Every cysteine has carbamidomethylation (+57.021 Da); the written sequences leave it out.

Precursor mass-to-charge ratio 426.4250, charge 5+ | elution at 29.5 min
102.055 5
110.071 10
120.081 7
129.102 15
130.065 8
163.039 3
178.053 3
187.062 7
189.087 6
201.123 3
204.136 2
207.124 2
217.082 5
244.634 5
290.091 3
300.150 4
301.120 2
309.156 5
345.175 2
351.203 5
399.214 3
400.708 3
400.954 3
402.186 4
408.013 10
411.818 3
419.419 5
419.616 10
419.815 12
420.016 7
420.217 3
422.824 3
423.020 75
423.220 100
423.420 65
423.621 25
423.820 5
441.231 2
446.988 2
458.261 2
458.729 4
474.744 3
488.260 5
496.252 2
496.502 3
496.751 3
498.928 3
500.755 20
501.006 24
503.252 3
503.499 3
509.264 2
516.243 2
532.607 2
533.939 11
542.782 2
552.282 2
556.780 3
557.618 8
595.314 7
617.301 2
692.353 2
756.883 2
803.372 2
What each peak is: 204.136 y2, 351.203 y3, 488.260 y4, 244.634 y4 2+, 617.301 y5, 309.156 y5 2+, 803.372 y7, 402.186 y7 2+, 458.729 y8 2+, 516.243 y9 2+, 533.939 y13 3+, 557.618 y14 3+, 595.314 y15 3+, 345.175 b3, 458.261 b4, 300.150 y5-H2O 2+, 441.231 b4-NH3, 422.824 precursor-H2O 5+, 423.020 precursor-NH3 5+, 102.055 E immonium, 110.071 H immonium, 120.081 F immonium, 423.220 precursor-NH3 5+ M+1, 423.420 precursor-NH3 5+ M+2, 423.621 precursor-NH3 5+ M+3
Best hit: KSEIAHRFKDLGEEHFKG (0.99)
Mass error: +1.2 ppm; Matched intensity: 64%; Backbone bonds with an ion: 10 of 17; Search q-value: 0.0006; Residues the ladder does not order: K1-E3, H6-K9, G12-E13, K17-G18

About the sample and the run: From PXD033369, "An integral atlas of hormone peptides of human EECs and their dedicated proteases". The sample is from Homo sapiens. A protease was not used on the sample before the peptides were measured. Instrument | Orbitrap Exploris 480.